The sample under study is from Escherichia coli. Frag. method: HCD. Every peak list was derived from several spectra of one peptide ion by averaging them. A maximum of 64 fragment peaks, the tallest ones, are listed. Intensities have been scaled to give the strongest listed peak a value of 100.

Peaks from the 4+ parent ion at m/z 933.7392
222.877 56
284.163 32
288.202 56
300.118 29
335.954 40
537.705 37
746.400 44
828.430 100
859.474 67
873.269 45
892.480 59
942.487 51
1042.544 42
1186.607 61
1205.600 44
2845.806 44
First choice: RLSFNQISLTANDSTLSGQAQVTLTEKPEWQLR
Match confidence: 60%
Other possibilities: none of these 40%
Interpreted peaks: 288.202 = y2, 828.430 = y6, 1186.607 = y9, 942.487 = y16++, 1042.544 = y18++, 746.400 = b6, 859.474 = b7